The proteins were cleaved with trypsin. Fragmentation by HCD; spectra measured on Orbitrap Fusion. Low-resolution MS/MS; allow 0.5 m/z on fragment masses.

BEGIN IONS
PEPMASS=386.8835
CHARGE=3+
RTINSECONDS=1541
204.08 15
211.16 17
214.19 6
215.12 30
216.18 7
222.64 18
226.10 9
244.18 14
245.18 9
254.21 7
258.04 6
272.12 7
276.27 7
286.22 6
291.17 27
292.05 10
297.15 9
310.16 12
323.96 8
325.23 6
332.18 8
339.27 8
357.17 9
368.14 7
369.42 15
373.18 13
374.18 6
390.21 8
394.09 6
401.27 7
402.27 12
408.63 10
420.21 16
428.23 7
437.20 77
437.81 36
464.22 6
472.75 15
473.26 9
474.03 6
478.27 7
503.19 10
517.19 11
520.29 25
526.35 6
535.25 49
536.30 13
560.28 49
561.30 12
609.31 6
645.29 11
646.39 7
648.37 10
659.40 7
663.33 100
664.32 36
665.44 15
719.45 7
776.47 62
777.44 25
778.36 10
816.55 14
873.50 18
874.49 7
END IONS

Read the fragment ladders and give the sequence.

The precursor, m/z 386.8835 with charge state 3+, has neutral mass 1157.629 Da.

y series from the C-terminal end, starting value H2O + H+ (19.018):
y2 204.08: +185.06 = a gap consistent with A + N, or G + K/Q
y3 291.17: +87.09 = S
y4 420.21: +129.04 = E
y5 535.25: +115.04 = D
y6 663.33: +128.08 = K/Q
y7 776.47: +113.14 = L/I
y8 873.50: +97.03 = P
Difference between MH+ and the last y ion: 285.14 = a gap consistent with E + R, or V + W

Here is the b series, read from the N-terminus and starting from a proton (1.007):
b2 215.12: +214.11 = a gap consistent with D + V, or L/I + T
b3 286.22: +71.10 = A

That gives [214.11]APL(K/Q)DES[185.06]; these steps do not settle the rest. Read L as L or I.

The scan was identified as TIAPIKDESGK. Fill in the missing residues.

- TI: calculated 214.132, observed 214.11
- GK: calculated 185.116, observed 185.06
The whole peptide comes to 1157.629 Da, against 1157.629 measured.

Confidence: 0.99
Peaks accounted for: y2 204.08; b2 215.12; b3 286.22; y3 291.17; y6++ 332.18; y4 420.21; y8-H2O++ 428.23; y8++ 437.20; y9++ 472.75; y5-H2O 517.19; y5 535.25; y5 13C 536.30; y6-H2O 645.29; y6 663.33; y6 13C 664.32; y7 776.47; y7 13C 777.44; y8 873.50; y8 13C 874.49